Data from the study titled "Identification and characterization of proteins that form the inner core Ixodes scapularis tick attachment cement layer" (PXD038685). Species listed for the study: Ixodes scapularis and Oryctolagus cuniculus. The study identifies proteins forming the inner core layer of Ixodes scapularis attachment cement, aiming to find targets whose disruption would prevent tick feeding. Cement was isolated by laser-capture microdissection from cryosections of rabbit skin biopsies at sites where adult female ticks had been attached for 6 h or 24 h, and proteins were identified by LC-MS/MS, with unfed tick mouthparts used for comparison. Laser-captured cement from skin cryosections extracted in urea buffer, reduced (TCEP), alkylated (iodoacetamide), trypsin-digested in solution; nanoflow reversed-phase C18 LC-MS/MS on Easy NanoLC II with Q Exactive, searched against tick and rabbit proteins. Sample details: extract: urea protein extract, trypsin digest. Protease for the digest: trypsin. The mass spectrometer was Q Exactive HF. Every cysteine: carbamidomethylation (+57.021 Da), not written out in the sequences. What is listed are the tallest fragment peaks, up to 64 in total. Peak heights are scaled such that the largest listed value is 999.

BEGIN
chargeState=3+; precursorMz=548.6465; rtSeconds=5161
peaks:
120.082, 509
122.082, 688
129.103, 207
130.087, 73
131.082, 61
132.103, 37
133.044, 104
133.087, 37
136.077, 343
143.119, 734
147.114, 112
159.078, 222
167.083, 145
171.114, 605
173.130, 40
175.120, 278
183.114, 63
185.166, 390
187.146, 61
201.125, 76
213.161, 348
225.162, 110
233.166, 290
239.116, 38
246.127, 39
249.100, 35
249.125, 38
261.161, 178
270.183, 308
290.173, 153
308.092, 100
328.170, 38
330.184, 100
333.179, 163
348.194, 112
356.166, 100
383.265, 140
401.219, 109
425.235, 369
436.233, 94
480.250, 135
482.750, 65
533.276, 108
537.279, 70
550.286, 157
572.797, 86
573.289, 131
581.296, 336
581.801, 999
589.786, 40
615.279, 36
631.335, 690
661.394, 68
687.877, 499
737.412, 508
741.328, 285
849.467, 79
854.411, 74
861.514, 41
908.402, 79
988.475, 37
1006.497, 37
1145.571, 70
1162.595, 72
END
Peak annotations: 175.12 y1 +R; 849.47 y6; 425.24 y6^2+; 482.75 y7^2+ +D; 533.28 y8^2+ +T; 1162.60 y9 +P; 581.80 y9^2+; 631.34 y10^2+ +V; 687.88 y11^2+ +I; 737.41 y12^2+ +V; 171.11 b2 +AV; 270.18 b3 +V; 383.27 b4 +I; 1145.57 y9-17; 572.80 y9-18^2+; 573.29 y9-17^2+; 143.12 a2; 185.17 int VI-28; 213.16 int VI; 233.17 int FL-28; 261.16 int FL; 120.08 imm(F)
Shortlist: {"AVVIVPTDEEFLRR": 0.99}
Molecular formula: C74H122N20O22
Mass error: +8.2 ppm
Share of listed intensity explained: 60%
Observed mass: 1642.918 Da